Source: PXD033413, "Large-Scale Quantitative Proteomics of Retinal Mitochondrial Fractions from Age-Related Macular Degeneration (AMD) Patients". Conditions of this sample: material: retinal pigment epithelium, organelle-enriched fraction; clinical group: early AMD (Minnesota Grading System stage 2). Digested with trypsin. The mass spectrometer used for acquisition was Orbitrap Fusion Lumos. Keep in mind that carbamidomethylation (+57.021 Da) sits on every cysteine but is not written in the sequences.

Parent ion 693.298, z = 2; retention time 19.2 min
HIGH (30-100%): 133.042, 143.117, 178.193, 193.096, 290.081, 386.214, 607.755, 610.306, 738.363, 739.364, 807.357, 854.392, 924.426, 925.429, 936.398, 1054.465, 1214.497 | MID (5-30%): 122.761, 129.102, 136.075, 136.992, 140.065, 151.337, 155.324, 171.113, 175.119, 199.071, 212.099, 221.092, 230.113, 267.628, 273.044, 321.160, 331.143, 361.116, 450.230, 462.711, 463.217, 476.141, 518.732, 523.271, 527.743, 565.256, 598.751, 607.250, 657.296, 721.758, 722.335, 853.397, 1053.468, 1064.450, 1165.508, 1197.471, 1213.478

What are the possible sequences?
- GYTQENQDTSSR | almost certain, 99%

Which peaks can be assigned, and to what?
y8 at 936.398, a2 at 193.096, y7 at 807.357, y4 at 450.230, y9 at 1064.450, Y immonium at 136.075, b2 at 221.092, y10 at 1165.508, y1 at 175.119, y5 at 565.256
Probably mixed in: AVCEADQSHGGPR, 2+, precursor 692.31. Ions: b2 at 171.113, b3 at 331.143, y4 at 386.214, y5 at 523.271, y6 at 610.306, y7 at 738.363, y9 at 924.426, y10 at 1053.468